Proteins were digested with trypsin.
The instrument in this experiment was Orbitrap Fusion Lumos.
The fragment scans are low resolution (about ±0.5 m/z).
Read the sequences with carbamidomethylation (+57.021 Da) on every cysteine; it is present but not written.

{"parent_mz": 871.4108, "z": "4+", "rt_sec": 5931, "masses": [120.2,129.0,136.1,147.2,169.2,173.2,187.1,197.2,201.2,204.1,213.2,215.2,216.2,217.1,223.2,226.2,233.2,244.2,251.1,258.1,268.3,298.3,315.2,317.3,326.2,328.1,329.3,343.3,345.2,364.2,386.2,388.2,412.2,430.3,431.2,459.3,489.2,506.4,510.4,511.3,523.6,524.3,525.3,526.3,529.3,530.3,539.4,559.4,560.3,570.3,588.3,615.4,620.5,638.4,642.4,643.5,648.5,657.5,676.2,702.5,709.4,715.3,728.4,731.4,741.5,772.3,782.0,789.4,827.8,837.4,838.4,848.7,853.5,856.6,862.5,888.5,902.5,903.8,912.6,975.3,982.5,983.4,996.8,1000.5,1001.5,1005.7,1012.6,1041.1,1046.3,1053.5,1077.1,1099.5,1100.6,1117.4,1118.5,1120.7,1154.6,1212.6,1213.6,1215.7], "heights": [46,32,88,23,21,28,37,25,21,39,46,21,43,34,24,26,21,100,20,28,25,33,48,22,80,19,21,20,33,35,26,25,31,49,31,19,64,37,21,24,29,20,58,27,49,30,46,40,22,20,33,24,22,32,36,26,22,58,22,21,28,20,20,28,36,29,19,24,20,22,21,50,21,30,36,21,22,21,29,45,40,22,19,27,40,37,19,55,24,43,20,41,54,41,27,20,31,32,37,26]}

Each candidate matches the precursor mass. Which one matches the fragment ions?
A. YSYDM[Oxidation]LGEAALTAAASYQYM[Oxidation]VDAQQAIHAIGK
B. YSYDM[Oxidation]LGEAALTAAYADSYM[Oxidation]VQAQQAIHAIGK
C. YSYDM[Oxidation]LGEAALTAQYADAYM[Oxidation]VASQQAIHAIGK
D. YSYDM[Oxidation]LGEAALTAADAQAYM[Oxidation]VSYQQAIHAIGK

Choice D (YSYDM[Oxidation]LGEAALTAADAQAYM[Oxidation]VSYQQAIHAIGK). Matched ions (b and y): 18 for A, 19 for B, 18 for C and 23 for D.

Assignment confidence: 99%
Matched peaks: y1-H2O (129.0) | imm(Y) (136.1) | y1 (147.2) | y2 (204.1) | b2 (251.1) | y3 (317.3) | y4 (388.2) | y5 (525.3) | y5 M+1 (526.3) | b4 (529.3) | y6 (638.4) | b5 (676.2) | y7 (709.4) | y13^2 (731.4) | b6 (789.4) | y8 (837.4) | y16^2 (912.6) | b8 (975.3) | y18^2 (1005.7) | y19^2 (1041.1) | b9 (1046.3) | b10 (1117.4) | b10 M+1 (1118.5) | y11 (1215.7)